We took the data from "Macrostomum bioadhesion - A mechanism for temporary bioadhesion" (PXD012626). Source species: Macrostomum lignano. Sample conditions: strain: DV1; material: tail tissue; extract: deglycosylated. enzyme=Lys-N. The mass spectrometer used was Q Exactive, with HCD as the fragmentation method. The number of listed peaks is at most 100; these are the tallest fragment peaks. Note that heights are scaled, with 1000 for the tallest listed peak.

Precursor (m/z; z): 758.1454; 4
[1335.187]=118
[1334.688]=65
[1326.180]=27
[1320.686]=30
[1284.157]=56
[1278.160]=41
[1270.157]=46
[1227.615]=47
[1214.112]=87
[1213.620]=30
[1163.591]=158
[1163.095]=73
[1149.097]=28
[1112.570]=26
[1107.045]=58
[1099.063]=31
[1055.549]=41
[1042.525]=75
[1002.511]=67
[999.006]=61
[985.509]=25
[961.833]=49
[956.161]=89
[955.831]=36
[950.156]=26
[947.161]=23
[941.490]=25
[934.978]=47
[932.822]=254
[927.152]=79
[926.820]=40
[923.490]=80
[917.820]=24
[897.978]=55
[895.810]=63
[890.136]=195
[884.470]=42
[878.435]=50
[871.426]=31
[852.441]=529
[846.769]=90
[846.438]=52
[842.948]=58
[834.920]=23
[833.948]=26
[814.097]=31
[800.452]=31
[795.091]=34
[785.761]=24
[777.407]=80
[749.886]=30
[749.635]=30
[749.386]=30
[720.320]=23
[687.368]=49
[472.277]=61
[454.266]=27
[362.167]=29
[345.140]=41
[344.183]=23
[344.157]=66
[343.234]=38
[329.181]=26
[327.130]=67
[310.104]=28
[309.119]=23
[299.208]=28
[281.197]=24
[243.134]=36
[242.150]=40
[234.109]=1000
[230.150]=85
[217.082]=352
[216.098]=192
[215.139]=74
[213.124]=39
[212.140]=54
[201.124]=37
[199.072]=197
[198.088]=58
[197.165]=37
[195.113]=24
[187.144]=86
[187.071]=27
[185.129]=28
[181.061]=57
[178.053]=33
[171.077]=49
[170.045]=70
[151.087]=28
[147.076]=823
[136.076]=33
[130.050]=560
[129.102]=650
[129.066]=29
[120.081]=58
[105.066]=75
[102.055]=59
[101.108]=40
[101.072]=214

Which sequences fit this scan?
KTLESQLSDLQGRLDEATRQIGDLQSQ
Confidence: firm, 99%

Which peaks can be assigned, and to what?
101.072 = immonium Q, 101.108 = a1, 102.055 = immonium E, 129.066 = y1-H2O, 130.050 = y1-NH3, 147.076 = y1, 187.144 = int(TL-CO), 201.124 = int(LS), 212.140 = b2-H2O, 213.124 = b2-NH3, 215.139 = int(TL), 216.098 = y2-H2O, 217.082 = y2-NH3, 230.150 = b2, 234.109 = y2, 242.150 = int(QL), 243.134 = int(LE), 329.181 = int(SQL), 343.234 = b3, 344.157 = y3-H2O, 344.183 = int(TLE), 345.140 = y3-NH3, 362.167 = y3, 454.266 = b4-H2O, 472.277 = b4, 687.368 = b6, 795.091 = b21+++, 800.452 = b7, 814.097 = b22+++, 833.948 = b15-H2O++, 842.948 = b15++, 852.441 = b23+++, 890.136 = b24+++, 932.822 = b25+++, 961.833 = b26+++, 1002.511 = b9, 1107.045 = y20-NH3++, 1163.095 = y21-H2O++, 1163.591 = y21-NH3++, 1227.615 = y22-NH3++, 1278.160 = b23++, 1326.180 = b24-NH3++, 1334.688 = b24++, 1335.187 = b24++ 13C

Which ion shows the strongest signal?
The ion y2 gives the peak at m/z 234.109; it corresponds to the last 2 residues (SQ), charge 1+.